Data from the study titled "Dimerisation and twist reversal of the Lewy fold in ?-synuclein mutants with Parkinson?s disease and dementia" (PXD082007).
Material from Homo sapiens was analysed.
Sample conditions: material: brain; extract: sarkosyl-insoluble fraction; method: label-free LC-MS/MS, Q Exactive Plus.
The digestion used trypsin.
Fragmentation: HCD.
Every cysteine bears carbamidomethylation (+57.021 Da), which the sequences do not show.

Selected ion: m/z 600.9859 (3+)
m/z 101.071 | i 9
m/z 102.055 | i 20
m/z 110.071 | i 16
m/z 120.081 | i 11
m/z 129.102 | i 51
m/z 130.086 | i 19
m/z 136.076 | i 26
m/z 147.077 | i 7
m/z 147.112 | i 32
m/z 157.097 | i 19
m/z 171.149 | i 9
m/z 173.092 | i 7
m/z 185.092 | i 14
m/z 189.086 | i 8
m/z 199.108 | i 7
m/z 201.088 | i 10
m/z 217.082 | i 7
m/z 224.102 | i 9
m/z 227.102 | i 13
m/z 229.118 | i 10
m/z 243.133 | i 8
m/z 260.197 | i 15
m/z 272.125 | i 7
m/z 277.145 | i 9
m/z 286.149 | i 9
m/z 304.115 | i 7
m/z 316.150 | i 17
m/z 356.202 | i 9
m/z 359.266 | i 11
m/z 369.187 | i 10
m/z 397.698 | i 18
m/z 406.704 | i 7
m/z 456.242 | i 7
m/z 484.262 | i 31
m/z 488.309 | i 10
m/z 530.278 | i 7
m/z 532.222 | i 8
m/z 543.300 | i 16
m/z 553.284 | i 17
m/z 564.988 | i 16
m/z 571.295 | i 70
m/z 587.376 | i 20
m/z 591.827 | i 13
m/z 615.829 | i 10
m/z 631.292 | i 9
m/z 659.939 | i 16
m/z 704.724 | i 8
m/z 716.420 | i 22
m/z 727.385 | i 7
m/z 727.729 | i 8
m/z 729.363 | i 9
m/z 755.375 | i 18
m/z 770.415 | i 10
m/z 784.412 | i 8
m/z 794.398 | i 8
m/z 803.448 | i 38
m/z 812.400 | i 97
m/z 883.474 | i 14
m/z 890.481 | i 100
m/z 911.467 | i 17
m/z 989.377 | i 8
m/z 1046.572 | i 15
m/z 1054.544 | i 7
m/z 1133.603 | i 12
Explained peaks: y1 (147.11) | y2 (260.20) | y3 (359.27) | y4 (488.31) | y5 (587.38) | y6 (716.42) | y7 (803.45) | y8 (890.48) | y10 (1046.57) | y11 (1133.60) | y12 2+ (615.83) | b3 (356.20) | b4 (484.26) | b5 (571.30) | b5 2+ (286.15) | b7 (755.38) | b8 (812.40) | b8 2+ (406.70) | b9 (911.47) | b9 2+ (456.24) | y1-H2O (129.10) | y1-NH3 (130.09) | b5-H2O (553.28) | b5-H2O 2+ (277.15) | b7-H2O 2+ (369.19) | b8-H2O (794.40) | b8-H2O 2+ (397.70) | a5 (543.30) | a7 (727.39) | a9 (883.47) | internal GV (157.10) | internal SP (185.09) | internal SE-CO (189.09) | internal SE (217.08) | internal EV (229.12) | internal SPS (272.13) | internal SSE (304.12) | internal SEV (316.15) | immonium Q (101.07) | immonium E (102.06)
Leading candidate: RQAQSPSGVSSEVEVLK [0.99]
Matched intensity: 77%
Measured neutral mass: 1799.936 Da